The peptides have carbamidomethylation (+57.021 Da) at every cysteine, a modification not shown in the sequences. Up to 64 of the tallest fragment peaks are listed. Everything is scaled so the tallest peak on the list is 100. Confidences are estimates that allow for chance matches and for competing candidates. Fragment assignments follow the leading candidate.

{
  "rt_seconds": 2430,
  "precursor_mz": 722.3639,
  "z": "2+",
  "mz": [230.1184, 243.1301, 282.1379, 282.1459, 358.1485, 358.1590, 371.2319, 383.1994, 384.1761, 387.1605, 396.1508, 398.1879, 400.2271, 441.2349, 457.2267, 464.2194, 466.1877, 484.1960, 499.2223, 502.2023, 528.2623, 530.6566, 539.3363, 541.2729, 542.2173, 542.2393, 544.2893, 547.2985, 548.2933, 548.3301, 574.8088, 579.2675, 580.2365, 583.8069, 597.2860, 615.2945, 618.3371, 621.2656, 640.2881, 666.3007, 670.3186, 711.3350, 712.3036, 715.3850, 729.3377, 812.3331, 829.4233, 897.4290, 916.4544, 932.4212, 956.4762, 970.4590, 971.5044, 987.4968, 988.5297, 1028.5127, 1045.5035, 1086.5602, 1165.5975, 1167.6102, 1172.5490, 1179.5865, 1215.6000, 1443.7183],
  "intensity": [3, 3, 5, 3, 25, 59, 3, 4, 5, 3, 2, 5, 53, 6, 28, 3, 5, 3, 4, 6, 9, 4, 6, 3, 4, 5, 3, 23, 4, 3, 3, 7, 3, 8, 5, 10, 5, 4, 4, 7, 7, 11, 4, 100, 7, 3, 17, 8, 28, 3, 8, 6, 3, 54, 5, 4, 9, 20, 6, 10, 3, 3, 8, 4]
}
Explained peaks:
358.1590	b3
383.1994	y3-17
400.2271	y3
457.2267	b4
528.2623	b5
541.2729	internal PAFPQ
547.2985	y4
597.2860	b6-18
615.2945	b6
618.3371	y5
711.3350	b7-18
712.3036	b7-17
715.3850	y6
729.3377	b7
829.4233	y7
897.4290	b9
916.4544	y8
970.4590	y9-17
987.4968	y9
1086.5602	y10
1215.6000	y11
1443.7183	prec
Putative peptide: DIEVASNPAFPQR
Confidence: 99%
Mods: none
Theoretical neutral mass: 1442.7154 Da
Explained intensity: 69%
Backbone bonds with an ion: 9 of 12
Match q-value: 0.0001
Protein match: Probable helicase with zinc finger domain (HELZ, P42694)
Species: Homo sapiens
Precursor neutral mass: 1442.713 Da
Stretches of unproven order: D1-I2, P11-R13

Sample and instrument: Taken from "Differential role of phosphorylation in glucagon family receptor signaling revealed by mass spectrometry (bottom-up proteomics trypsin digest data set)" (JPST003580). The sample comes from Homo sapiens. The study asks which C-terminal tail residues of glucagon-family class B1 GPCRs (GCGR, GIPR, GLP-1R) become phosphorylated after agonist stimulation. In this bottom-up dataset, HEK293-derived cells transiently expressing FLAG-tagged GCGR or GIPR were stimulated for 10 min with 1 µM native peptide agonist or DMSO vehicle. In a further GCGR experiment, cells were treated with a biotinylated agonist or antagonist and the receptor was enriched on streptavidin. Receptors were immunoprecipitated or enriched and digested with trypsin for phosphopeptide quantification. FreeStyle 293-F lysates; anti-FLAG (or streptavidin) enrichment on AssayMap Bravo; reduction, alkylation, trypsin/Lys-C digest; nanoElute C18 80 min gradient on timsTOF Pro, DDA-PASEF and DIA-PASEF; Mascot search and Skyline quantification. Recorded for this sample: strain: FreeStyle 293-F; material: cells; treatment: glucagon (1-29); dose: 1 µM; time: 10 min. The proteins had been digested by trypsin.